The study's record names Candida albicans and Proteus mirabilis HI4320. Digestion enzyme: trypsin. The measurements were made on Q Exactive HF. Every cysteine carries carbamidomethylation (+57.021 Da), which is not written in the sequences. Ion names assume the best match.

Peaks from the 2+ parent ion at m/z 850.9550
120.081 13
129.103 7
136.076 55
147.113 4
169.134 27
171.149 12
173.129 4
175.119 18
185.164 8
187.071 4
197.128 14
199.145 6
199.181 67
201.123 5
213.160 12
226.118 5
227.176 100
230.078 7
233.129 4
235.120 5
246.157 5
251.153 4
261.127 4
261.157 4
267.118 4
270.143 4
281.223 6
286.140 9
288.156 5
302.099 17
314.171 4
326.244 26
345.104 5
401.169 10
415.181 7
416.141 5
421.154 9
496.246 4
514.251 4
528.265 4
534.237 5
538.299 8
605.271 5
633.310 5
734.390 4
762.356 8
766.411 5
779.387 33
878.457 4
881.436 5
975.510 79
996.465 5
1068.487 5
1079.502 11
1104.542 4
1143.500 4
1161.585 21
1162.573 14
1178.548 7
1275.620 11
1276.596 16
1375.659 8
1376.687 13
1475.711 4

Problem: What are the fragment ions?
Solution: 175.119 (y1) | 246.157 (y2) | 779.387 (y6) | 878.457 (y7) | 975.510 (y8) | 1276.596 (y11) | 1375.659 (y12) | 227.176 (b2) | 326.244 (b3) | 762.356 (y6-NH3) | 199.181 (a2) | 169.134 (int PV-CO) | 171.149 (int VV-CO) | 185.164 (int LV-CO) | 187.071 (int GE) | 197.128 (int PV) | 199.145 (int VV) | 213.160 (int LV) | 302.099 (int DGE) | 314.171 (int VVD) | 401.169 (int VDGE) | 421.154 (int PYC) | 534.237 (int PYCL) | 136.076 (Imm-Y)

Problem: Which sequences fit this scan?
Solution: {"ILVVDGEPVPYCLAR": "99%"}

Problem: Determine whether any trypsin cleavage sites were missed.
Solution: No missed cleavages.